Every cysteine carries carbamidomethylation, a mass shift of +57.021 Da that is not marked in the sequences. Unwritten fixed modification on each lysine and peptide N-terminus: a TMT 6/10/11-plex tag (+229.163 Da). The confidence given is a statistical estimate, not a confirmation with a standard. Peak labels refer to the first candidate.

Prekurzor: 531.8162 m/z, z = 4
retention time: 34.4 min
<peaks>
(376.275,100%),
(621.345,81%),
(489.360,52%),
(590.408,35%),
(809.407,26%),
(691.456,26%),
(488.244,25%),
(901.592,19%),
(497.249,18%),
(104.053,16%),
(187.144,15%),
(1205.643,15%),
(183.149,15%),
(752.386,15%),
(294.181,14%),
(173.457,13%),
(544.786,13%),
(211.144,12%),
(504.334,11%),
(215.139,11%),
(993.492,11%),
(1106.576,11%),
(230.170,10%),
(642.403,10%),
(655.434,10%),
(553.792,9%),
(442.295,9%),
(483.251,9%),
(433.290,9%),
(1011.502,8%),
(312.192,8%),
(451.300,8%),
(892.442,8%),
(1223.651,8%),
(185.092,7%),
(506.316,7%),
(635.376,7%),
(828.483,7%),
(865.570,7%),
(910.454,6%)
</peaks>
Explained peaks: y1 = 376.275, y2 = 489.360, y3 = 590.408, y4 = 691.456, y6 = 901.592, y6++ = 451.300, b2 = 506.316, b3 = 621.345, b4 = 752.386, b5 = 809.407, b6 = 910.454, b7 = 1011.502, b9 = 1223.651, y6-H2O++ = 442.295, b6-H2O = 892.442, b7-H2O = 993.492, b8-H2O = 1106.576, b9-H2O = 1205.643, int PL-CO = 183.149, int TL-CO = 187.144, int PL = 211.144, int TL = 215.139, int PLT-H2O = 294.181, int PLT = 312.192, Imm-M = 104.053, cleaved tag = 230.170
Peptide: YLDMGTTLVPLTTLK - very strong
Formula: C92[13C]8H168N18[15N]2O27S
Matched intensity: 78%
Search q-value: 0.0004

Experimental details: The sample was prepared from Homo sapiens. The digestion used trypsin. The measurements used Orbitrap Fusion as the mass spectrometer and HCD for fragmentation.